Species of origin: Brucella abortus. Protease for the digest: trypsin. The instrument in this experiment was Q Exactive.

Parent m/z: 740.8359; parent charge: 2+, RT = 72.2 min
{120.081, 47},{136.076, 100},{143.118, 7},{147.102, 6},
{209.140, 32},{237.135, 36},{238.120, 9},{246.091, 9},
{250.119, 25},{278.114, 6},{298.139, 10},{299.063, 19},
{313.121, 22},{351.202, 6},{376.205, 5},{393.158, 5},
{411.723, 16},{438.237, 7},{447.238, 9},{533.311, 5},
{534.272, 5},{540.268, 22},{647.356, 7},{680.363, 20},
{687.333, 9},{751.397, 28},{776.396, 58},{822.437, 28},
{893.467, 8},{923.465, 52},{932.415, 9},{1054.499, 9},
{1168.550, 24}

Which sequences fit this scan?
HVPEALEFMNYM
Est. probability: 99%

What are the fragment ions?
120.08: immonium F | 136.08: immonium Y | 209.14: a(2) | 237.14: b(2) | 246.09: internal-MN | 250.12: internal-NY-CO | 278.11: internal-NY | 298.14: internal-PEA | 313.12: y(2) | 393.16: internal-FMN | 534.27: b(5) | 540.27: internal-PEALE | 647.36: b(6) | 687.33: internal-PEALEF | 776.40: b(7) | 923.47: b(8) | 1054.50: b(9) | 1168.55: b(10)

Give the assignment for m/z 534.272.
m/z 534.272 = b(5); the first 5 residues (HVPEA), charge 1+.

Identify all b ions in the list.
b2, b5, b6, b7, b8, b9 and b10.

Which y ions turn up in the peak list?
y2.

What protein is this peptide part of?
Putrescine-binding periplasmic protein (BruAb1_1599, Q57BR1), residues 285 to 296.